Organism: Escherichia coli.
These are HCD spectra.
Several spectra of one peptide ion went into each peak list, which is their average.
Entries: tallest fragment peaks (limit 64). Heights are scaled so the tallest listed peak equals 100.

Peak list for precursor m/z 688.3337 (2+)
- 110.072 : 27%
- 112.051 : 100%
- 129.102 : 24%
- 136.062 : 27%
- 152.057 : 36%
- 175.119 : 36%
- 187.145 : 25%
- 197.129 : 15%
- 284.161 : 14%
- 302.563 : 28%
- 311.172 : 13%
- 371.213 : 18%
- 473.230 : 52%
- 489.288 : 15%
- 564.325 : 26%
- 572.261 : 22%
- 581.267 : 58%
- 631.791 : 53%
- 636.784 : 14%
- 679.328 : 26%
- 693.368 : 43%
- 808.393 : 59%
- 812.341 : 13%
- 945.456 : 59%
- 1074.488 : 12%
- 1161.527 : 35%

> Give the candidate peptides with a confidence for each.
LTSEHDEFKNR (secure, 99%)

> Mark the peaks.
175.119 y1, 564.325 y4, 693.368 y5, 808.393 y6, 945.456 y7, 473.230 y7 2+, 1074.488 y8, 1161.527 y9, 581.267 y9 2+, 631.791 y10 2+, 812.341 b7, 572.261 y9-H2O 2+, 197.129 b2-H2O, 284.161 b3-H2O, 187.145 a2, 679.328 precursor-H2O 2+, 110.072 immonium H

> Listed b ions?
b7.